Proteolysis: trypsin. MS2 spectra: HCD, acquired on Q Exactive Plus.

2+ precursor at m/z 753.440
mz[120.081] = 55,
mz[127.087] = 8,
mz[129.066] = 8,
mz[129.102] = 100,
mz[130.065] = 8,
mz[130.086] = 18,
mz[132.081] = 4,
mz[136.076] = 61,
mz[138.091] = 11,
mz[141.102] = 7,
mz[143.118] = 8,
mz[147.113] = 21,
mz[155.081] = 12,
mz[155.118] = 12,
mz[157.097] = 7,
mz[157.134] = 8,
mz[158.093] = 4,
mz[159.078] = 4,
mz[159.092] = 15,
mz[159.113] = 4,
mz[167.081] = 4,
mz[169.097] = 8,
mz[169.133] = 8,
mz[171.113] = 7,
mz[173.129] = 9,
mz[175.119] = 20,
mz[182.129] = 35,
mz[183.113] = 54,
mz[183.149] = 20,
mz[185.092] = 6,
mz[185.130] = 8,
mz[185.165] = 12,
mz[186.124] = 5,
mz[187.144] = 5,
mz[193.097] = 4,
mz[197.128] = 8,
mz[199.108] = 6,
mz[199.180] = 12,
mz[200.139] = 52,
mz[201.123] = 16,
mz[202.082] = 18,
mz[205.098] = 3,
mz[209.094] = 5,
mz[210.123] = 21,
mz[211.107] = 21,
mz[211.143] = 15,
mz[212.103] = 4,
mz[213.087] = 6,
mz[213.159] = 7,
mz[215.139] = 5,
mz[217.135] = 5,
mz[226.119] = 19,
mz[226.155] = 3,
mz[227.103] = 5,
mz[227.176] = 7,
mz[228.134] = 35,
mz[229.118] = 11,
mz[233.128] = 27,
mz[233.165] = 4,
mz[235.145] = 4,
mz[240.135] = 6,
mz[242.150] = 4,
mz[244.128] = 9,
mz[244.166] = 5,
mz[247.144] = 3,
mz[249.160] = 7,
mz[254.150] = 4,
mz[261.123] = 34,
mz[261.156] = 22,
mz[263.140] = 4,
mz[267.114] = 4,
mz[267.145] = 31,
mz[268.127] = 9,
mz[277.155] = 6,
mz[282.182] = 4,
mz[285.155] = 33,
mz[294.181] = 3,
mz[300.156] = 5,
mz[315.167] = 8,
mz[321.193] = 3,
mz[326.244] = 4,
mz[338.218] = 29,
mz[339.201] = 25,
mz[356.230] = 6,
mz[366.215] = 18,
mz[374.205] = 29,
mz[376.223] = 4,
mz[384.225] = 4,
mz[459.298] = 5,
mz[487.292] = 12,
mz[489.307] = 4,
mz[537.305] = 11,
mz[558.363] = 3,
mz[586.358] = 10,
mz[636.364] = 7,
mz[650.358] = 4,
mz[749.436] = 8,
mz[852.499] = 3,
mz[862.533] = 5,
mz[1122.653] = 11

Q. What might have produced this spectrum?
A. QVGVPYIIVYLNK
Assignment confidence: 0.99

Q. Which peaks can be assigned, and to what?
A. 147.113 = y1 | 261.156 = y2 | 537.305 = y4 | 636.364 = y5 | 862.533 = y7 | 1122.653 = y9 | 228.134 = b2 | 285.155 = b3 | 384.225 = b4 | 129.102 = y1-18 | 130.086 = y1-17 | 244.128 = y2-17 | 356.230 = y3-18 | 210.123 = b2-18 | 211.107 = b2-17 | 267.145 = b3-18 | 268.127 = b3-17 | 366.215 = b4-18 | 852.499 = b8-18 | 200.139 = a2 | 254.150 = internal GVP | 326.244 = internal IIV | 374.205 = internal PYI | 376.223 = internal IVY | 487.292 = internal PYII | 489.307 = internal YIIV | 586.358 = internal PYIIV | 136.076 = Imm-Y

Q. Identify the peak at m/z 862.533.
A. Peak m/z 862.533 -> y7: the last 7 residues (IIVYLNK), charge 1+.

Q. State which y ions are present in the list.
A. y1, y2, y4, y5, y7 and y9.

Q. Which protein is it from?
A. Elongation factor Tu (tuf, A0ABX1TV32, Candidatus Accumulibacter), residues 125 to 137.

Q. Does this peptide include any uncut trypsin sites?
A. None were missed.